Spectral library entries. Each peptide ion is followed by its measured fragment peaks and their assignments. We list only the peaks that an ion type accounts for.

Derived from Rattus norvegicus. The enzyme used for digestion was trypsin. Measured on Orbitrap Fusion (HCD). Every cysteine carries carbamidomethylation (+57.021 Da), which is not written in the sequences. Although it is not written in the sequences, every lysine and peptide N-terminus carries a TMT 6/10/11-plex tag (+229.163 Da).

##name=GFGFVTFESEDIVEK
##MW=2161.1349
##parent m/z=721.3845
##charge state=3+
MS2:
120.0806; 1000 [immonium F]
189.0868; 85 [int. ES-CO]
199.0711; 108 [int. ES-H2O]
201.1232; 111 [int. VT]
217.0817; 122 [int. ES]
221.1283; 232 [int. TF-CO]
230.1700; 621 [cleaved tag]
245.0766; 79 [int. ED]
249.1232; 163 [int. TF]
277.1182; 111 [int. FE]
287.1917; 66 [b1+]
332.1088; 141 [int. SED]
376.2763; 899 [y1+]
434.2610; 99 [b2+]
487.3079; 124 [y2-H2O+]
491.2820; 298 [b3+]
505.3188; 885 [y2+]
604.3871; 804 [y3+]
610.3557; 369 [a4+]
638.3503; 998 [b4+]
709.4235; 189 [a5+]
717.4714; 178 [y4+]
737.4186; 744 [b5+]
820.4556; 498 [b6-H2O+]
832.4980; 170 [y5+]
838.4662; 593 [b6+]
957.5391; 109 [a7+]
967.5237; 89 [b7-H2O+]
985.5345; 103 [b7+]
1048.5729; 82 [y7+]
1114.5768; 187 [b8+]
1445.6777; 132 [b11+]
Certainty: firm